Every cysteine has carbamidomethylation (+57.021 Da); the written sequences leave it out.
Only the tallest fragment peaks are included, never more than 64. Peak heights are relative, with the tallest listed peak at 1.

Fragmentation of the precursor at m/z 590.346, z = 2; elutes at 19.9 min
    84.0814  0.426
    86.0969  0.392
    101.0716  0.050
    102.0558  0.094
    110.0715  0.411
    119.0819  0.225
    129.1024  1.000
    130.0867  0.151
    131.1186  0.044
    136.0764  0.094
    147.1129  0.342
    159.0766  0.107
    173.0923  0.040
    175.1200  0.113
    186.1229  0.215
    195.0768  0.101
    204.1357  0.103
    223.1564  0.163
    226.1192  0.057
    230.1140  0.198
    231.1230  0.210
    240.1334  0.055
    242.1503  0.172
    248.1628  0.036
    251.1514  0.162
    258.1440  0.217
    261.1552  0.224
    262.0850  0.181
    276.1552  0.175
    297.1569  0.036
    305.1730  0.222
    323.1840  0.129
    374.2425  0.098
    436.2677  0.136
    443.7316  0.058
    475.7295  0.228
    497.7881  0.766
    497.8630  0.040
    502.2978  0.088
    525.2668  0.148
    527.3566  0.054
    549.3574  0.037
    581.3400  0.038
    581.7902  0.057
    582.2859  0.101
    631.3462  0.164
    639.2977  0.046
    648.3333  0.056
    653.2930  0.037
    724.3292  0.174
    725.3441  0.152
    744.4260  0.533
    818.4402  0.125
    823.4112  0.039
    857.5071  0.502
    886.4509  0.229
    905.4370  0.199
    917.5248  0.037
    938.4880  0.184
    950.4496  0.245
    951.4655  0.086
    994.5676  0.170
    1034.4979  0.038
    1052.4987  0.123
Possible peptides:
- GKHIIEQLGGK, 0.99
Elemental formula: C52H90N16O15 | Share of listed intensity explained: 61% | Species: Nasonia vitripennis | Observed mass: 1178.677 Da | Stretches of unproven order: G1-K2
Explained peaks:
84.08 → imm K-NH3
86.10 → imm L/I
101.07 → imm Q
102.06 → imm E
110.07 → imm H
129.10 → y1-H2O
130.09 → y1-NH3
147.11 → y1
186.12 → b2
204.14 → y2
223.16 → internal-HI-CO
242.15 → internal-QL
251.15 → internal-HI
261.16 → y3
305.17 → b3-H2O
323.18 → b3
374.24 → y4
436.27 → b4
497.79 → y9++
502.30 → y5
549.36 → b5
581.34 → p-H2O++
631.35 → y6
744.43 → y7
857.51 → y8
994.57 → y9

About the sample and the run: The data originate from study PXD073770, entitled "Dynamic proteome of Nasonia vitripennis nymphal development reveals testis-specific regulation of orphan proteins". The origin of the sample is Nasonia vitripennis. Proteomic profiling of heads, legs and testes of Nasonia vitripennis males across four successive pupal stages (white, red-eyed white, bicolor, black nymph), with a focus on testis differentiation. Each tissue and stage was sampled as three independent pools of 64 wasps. The proteins were cleaved with trypsin. Tandem mass spectra were obtained on Q Exactive HF.